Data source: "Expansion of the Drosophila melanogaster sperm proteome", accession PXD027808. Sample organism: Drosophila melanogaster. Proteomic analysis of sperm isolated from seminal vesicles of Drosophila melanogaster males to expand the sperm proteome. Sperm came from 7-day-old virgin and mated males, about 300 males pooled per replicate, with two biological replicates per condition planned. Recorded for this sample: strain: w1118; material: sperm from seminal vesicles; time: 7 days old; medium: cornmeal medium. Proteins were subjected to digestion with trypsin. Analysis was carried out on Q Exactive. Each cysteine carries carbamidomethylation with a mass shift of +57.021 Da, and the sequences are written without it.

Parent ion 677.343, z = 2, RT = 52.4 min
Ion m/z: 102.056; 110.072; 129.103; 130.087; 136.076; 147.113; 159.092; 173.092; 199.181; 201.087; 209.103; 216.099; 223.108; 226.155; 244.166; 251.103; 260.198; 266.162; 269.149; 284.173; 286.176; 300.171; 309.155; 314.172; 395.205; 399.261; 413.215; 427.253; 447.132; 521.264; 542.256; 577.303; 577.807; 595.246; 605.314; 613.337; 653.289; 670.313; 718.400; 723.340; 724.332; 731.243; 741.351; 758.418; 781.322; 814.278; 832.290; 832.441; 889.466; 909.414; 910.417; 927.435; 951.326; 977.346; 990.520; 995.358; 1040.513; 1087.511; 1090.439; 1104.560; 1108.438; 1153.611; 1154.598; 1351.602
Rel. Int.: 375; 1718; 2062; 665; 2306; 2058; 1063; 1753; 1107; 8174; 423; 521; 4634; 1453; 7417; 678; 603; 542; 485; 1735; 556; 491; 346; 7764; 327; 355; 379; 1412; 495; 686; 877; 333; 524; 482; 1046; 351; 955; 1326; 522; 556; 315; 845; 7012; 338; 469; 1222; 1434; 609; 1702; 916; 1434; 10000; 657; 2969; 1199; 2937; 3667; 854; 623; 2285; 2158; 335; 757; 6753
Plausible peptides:
  AELLWAQEEHK (confident, 99%)
Mods: none | Formula: C61H92N16O19 | Theoretical neutral mass: 1352.6725 Da | Matched intensity: 54% | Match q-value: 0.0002 | Observed mass: 1352.671 Da | Order taken from the database: A1-E2
Peaks accounted for: 147.11 is y1, 284.17 is y2, 413.22 is y3, 542.26 is y4, 670.31 is y5, 741.35 is y6, 927.44 is y7, 1040.51 is y8, 1153.61 is y9, 577.30 is y9 2+, 201.09 is b2, 314.17 is b3, 427.25 is b4, 613.34 is b5, 129.10 is y1-H2O, 130.09 is y1-NH3, 266.16 is y2-H2O, 395.21 is y3-H2O, 653.29 is y5-NH3, 723.34 is y6-H2O, 724.33 is y6-NH3, 909.41 is y7-H2O, 910.42 is y7-NH3, 173.09 is a2, 286.18 is a3, 399.26 is a4, 300.17 is internal-LW, 102.06 is imm E, 110.07 is imm H, 159.09 is imm W
Probably co-isolated: SYNTGNLTEDLK/2 at m/z 677.83, with 251.10 is b2, 260.20 is y2, 605.31 is y5, 718.40 is y6, 832.44 is y7, 889.47 is y8, 1104.56 is y10